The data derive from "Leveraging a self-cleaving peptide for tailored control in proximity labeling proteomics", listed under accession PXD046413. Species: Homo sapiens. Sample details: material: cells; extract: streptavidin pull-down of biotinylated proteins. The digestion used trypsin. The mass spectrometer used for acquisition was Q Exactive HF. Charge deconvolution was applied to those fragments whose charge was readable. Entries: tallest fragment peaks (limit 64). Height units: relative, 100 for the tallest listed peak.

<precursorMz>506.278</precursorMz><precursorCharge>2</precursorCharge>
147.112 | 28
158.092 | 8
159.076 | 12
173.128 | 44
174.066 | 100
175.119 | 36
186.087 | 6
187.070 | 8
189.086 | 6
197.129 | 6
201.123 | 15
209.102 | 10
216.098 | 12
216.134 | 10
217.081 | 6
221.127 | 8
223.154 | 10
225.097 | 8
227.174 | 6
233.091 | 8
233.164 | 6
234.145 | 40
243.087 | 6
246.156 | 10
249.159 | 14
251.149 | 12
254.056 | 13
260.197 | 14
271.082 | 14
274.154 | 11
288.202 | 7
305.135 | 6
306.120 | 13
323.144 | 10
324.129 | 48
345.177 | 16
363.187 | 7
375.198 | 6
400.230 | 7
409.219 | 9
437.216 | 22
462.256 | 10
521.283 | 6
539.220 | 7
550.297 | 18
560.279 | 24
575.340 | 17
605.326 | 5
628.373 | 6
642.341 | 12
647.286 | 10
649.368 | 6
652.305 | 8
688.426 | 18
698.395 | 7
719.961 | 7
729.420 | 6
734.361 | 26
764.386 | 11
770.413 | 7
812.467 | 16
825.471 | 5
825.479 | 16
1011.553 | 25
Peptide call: DAHLLVESK (secure, 99%)
PTMs: none
Calculated mass: 1010.5397 Da
Share of listed intensity explained: 36%
Bond coverage: 7 of 8
Organism: Homo sapiens
Measured neutral mass: 1010.541 Da
Fragment annotation:
  324.13 b3
  234.15 y2
  147.11 y1
  1011.55 precursor
  437.22 b4
  550.30 b5
  688.43 y6
  575.34 y5
  825.48 y7
  345.18 y3-H2O
  306.12 b3-H2O
  159.08 a2
  462.26 y4
  216.13 y2-H2O
  409.22 a4
  187.07 b2
  363.19 y3
  649.37 b6